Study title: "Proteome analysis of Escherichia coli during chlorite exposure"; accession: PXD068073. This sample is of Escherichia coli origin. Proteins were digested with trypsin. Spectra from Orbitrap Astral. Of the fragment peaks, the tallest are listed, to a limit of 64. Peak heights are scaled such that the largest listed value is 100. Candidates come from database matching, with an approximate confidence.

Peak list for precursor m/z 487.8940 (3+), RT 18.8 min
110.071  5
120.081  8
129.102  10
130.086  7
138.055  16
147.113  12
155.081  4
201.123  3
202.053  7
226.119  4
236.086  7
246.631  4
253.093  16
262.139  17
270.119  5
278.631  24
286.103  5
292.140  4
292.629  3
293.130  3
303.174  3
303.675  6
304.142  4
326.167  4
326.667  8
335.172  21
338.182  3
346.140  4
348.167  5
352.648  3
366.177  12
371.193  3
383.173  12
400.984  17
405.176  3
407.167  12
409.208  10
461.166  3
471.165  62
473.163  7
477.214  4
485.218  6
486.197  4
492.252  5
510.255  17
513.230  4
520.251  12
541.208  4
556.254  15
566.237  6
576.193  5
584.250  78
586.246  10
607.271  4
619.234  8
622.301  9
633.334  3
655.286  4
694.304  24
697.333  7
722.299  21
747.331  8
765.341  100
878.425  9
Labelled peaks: 147.11 [y1 +K]; 262.14 [y2 +D]; 409.21 [y3 +F]; 510.26 [y4 +T]; 607.27 [y5 +D(-h2o)]; 304.14 [y5^2]; 694.30 [y6 +S]; 765.34 [y7 +A]; 383.17 [y7^2]; 878.43 [y8 +I]; 622.30 [y11^2 +HDI]; 471.17 [b4]; 236.09 [b4^2]; 584.25 [b5 +I]; 292.63 [b5^2]; 697.33 [b6 +I]; 129.10 [y1-H2O]; 130.09 [y1-NH3]; 747.33 [y7-H2O]; 155.08 [b2-CH4SO]; 292.14 [b3-CH4SO]; 407.17 [b4-CH4SO]; 520.25 [b5-CH4SO]; 566.24 [b5-H2O]; 633.33 [b6-CH4SO]; 556.25 [a5]; 253.09 [internal-HD]; 286.10 [internal-SD(-h2o)T]; 346.14 [internal-D(-h2o)TF]; 366.18 [internal-HDI]; 461.17 [internal-D(-h2o)TFD]; 110.07 [Imm-H]; 120.08 [Imm-F]
Ranking:
* AM(ox)HDIIASD(-h2o)TFDK (55%)
* AM(ox)HDIIAS(-h2o)DTFDK (20%)
* AM(ox)HDIIASDT(-h2o)FDK (10%)
The peaks do not settle the modification site.